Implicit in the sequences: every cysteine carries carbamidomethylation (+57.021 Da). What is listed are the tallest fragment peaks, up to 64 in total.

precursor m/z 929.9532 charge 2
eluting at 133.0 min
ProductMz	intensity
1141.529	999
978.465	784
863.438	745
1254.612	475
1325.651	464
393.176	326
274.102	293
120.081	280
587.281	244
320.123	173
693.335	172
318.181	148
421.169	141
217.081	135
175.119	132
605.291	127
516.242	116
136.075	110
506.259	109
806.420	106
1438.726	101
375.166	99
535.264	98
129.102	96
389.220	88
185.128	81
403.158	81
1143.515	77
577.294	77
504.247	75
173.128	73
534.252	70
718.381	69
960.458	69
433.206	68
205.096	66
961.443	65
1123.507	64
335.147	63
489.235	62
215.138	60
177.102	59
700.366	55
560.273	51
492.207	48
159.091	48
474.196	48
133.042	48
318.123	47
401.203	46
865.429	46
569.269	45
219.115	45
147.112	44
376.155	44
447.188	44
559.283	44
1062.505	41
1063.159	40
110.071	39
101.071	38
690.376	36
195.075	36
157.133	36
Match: TDGFLALYN(deam)GLSASLCR
How sure: 99%
Chemical formula: C81H127N21O27S | Calculated monoisotopic mass: 1857.8931 Da | Backbone bonds with an ion: 13 of 16 | Protein: Mitochondrial dicarboxylate carrier (Slc25a10, Q9QZD8) | Protein positions: 53-69 | Protein's organism: Mus musculus | Neutral mass: 1857.892 Da | Stretches of unproven order: T1-D2, S12-A13, S14-L15
Peak identities:
- y1, 175.119
- y2, 335.147
- y4, 535.264
- y6, 693.335
- y7, 806.420
- y8, 863.438
- y9, 978.465
- y10, 1141.529
- y11, 1254.612
- y12, 1325.651
- y13, 1438.726
- b2, 217.081
- b3, 274.102
- b4, 421.169
- b5, 534.252
- b6, 605.291
- b7, 718.381
- y2-NH3, 318.123
- y9-H2O, 960.458
- y9-NH3, 961.443
- y10-H2O, 1123.507
- b4-H2O, 403.158
- b5-H2O, 516.242
- b6-H2O, 587.281
- b7-H2O, 700.366
- a4, 393.176
- a5, 506.259
- a6, 577.294
- a7, 690.376
- int(LA-CO), 157.133
- int(GF-CO), 177.102
- int(LA), 185.128
- int(GF), 205.096
- int(GFL), 318.181
- int(DGF), 320.123
- int(GFLA), 389.220
- int(DGFL), 433.206
- Imm-F, 120.081
- Imm-C(cam), 133.042
- Imm-Y, 136.075

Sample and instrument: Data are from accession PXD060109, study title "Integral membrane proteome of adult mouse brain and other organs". Taxon: Mus musculus. Sample details: genotype: wild type; material: lung; extract: integral membrane fraction (carbonate-extracted); time: adult. The digest was prepared with trypsin.